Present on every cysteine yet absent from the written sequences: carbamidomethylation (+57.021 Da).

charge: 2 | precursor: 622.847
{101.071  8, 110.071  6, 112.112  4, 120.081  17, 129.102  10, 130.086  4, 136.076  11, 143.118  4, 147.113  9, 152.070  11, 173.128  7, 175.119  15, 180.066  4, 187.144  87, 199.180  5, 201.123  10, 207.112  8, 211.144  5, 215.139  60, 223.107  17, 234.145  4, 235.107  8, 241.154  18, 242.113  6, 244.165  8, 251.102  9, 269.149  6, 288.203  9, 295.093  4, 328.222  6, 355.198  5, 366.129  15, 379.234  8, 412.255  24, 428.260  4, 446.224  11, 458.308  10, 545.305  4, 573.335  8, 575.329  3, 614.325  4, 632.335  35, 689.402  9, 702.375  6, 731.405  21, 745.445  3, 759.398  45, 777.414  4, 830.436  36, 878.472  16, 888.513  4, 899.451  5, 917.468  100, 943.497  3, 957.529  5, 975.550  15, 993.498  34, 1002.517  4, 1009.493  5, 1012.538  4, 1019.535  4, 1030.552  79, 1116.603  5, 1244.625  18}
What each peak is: internal IS-CO = 173.13, y1 = 175.12, a2 = 187.14, internal IS = 201.12, b2 = 215.14, y2 = 288.20, b3 = 328.22, y4 = 458.31, y5 = 573.34, p-NH3^2 = 614.33, y6 = 702.38, y7 = 759.40, y8 = 830.44, y9-H2O = 899.45, y9 = 917.47, y10-H2O = 1012.54, y10 = 1030.55
Proposed sequence: TIISAGEDAVIR
How sure: almost certain, 99%
Not ruled out: none close
Theoretical neutral mass: 1243.6772 Da
Cleavages seen: 9 of 11
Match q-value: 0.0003
Observed mass: 1243.679 Da
Order not shown by the fragments: T1-I2, A9-V10

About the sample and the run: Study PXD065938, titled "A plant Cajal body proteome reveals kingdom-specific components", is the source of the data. The specimen is from Nicotiana benthamiana. Sample conditions: material: leaf nuclear fractions and isolated Cajal bodies; extract: fluorescence-activated sorted nuclei and particles, crosslink reversed; method: label-free, Orbitrap Exploris 480, top20 HCD; pooled peak list. The digesting enzyme was trypsin. The peak lists were processed by MaxQuant, which moves fragments of known charge to their 1+ m/z.